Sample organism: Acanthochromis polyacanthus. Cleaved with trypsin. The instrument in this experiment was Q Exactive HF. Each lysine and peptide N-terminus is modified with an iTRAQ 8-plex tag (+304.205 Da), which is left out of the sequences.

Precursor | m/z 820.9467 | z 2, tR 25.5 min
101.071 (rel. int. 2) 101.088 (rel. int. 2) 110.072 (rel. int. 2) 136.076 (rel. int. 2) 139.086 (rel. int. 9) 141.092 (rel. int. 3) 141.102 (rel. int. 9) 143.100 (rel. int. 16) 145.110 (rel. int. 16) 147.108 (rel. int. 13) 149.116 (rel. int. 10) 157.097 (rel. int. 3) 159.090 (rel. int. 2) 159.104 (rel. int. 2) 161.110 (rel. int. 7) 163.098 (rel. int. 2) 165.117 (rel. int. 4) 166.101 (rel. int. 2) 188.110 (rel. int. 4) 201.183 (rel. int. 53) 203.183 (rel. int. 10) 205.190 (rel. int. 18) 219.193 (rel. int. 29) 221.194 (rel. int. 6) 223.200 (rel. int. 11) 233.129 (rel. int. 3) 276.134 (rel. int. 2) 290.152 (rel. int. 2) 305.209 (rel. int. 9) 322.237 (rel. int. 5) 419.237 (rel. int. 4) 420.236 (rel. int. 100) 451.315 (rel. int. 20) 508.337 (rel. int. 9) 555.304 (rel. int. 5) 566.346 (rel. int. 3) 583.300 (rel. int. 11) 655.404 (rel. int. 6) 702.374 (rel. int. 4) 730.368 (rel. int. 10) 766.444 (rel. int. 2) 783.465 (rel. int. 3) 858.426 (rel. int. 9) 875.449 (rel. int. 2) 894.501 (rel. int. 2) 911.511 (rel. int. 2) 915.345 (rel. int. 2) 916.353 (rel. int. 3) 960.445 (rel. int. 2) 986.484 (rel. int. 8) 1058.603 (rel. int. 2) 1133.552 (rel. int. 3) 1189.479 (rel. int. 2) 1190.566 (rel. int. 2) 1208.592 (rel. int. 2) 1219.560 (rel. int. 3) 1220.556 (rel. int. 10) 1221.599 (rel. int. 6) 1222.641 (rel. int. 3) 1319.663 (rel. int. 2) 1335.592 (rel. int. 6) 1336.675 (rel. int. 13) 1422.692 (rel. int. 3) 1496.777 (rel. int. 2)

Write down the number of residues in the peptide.
Residues: 8.

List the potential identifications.
DYFQQFGK - 99%

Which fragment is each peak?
{"101.071": "Q immonium", "136.076": "Y immonium", "305.209": "whole tag", "420.236": "b1", "451.315": "y1", "508.337": "y2", "555.304": "a2", "583.300": "b2", "655.404": "y3", "702.374": "a3", "730.368": "b3", "783.465": "y4", "858.426": "b4", "894.501": "y5-NH3", "986.484": "b5", "1133.552": "b6", "1190.566": "b7"}

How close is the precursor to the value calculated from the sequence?
The calculated value is m/z 820.9483, and the resulting error is -1.9 ppm.